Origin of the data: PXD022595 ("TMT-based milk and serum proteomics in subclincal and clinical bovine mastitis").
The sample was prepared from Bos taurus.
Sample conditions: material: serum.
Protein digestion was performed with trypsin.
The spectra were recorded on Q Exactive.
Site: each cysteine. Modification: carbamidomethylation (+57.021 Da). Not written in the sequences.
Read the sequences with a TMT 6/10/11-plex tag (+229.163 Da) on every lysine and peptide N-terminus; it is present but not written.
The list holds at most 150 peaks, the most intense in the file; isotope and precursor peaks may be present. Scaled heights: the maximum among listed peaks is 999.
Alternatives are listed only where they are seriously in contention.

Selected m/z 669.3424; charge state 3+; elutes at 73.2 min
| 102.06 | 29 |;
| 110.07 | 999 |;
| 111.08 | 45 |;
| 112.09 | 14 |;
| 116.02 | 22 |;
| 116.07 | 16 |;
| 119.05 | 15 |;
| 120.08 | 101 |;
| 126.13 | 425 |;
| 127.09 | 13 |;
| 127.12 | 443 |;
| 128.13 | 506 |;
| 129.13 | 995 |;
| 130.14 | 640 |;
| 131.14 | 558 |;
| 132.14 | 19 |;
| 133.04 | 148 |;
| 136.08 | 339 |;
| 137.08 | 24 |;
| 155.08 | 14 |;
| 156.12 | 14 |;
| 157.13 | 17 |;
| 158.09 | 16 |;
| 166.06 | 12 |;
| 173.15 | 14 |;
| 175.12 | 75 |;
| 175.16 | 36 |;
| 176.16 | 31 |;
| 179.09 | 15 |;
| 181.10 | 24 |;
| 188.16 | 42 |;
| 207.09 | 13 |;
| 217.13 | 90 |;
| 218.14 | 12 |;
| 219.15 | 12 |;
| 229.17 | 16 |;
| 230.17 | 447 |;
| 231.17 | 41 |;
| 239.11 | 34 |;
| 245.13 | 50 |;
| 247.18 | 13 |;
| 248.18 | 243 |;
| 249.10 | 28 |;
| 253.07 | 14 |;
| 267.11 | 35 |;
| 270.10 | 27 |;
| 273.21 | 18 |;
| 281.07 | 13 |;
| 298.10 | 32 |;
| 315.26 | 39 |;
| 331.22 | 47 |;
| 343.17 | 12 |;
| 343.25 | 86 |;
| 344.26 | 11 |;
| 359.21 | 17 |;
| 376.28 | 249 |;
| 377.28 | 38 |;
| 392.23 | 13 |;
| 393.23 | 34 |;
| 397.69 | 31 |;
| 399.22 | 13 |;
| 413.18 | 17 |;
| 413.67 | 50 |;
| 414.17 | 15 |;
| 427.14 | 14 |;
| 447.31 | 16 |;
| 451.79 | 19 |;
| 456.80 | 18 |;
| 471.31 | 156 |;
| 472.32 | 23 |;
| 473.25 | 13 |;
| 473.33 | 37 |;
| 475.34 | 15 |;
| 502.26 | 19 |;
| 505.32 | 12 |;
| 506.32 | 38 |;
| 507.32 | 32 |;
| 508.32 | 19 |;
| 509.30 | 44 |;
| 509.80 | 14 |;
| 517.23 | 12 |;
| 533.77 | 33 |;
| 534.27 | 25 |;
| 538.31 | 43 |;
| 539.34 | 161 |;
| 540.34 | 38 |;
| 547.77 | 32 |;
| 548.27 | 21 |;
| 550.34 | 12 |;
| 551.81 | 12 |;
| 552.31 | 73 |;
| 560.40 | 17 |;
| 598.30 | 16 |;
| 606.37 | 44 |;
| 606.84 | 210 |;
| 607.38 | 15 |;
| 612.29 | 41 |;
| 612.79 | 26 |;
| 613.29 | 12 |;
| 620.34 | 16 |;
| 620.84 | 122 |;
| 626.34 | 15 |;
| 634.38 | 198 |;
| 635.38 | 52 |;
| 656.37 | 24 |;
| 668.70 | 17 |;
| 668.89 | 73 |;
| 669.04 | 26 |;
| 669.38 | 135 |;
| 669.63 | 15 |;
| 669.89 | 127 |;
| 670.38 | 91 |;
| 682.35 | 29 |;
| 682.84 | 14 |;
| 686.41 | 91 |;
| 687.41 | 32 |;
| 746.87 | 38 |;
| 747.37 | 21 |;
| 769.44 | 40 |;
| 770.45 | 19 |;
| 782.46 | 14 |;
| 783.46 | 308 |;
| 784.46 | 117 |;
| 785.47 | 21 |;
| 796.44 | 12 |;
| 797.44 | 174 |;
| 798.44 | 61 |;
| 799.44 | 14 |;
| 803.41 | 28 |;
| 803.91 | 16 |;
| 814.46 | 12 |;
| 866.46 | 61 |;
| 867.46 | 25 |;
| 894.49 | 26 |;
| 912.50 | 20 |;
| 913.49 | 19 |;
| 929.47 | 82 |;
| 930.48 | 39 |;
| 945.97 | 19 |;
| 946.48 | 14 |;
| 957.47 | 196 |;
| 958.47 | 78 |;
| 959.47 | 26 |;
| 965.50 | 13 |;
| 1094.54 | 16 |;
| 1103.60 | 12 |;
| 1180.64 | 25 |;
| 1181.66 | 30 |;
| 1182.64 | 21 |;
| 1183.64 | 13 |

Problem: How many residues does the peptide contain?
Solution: 11 residues in total.

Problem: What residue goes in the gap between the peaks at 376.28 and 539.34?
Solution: The gap amounts to 163.06; the matching residue is tyrosine (Y) at residue mass 163.06.

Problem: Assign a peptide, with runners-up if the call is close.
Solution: IQYYCHEPFYK
Certainty: probable
Not ruled out: n/a

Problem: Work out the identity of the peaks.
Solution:
immonium E	102.06
immonium H	110.07
immonium H isotope	111.08
immonium F	120.08
reporter	126.13
reporter	127.12
reporter	128.13
reporter	129.13
reporter	130.14
reporter	131.14
reporter isotope	132.14
immonium C(cam)	133.04
immonium Y	136.08
immonium Y isotope	137.08
int PF-CO	217.13
int PF-CO isotope	218.14
whole tag	230.17
whole tag isotope	231.17
int HE-CO	239.11
int PF	245.13
int HE-H2O	249.10
int HE	267.11
int CH-CO	270.10
int CH	298.10
a1	315.26
b1	343.25
b1 isotope	344.26
y1	376.28
y1 isotope	377.28
y4++	392.23
int CHE	427.14
b2	471.31
b2 isotope	472.32
y2	539.34
y2 isotope	540.34
b6++	547.77
b6++ isotope	548.27
b7++	612.29
b7++ isotope	612.79
b7++ 2nd isotope	613.29
b3	634.38
b3 isotope	635.38
y3	686.41
y3 isotope	687.41
a4	769.44
a4 isotope	770.45
y4	783.46
y4 isotope	784.46
y4 2nd isotope	785.47
b4	797.44
b4 isotope	798.44
b4 2nd isotope	799.44
y5-H2O	894.49
y5	912.50
y5 isotope	913.49
a5	929.47
a5 isotope	930.48
b5	957.47
b5 isotope	958.47
b6	1094.54

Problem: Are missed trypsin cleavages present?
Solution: None.

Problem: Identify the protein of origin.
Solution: Complement C1r subcomponent (C1R, A0A3Q1MGP1), residues 416 to 426.

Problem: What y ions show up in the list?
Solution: y1, y2, y3, y4 and y5.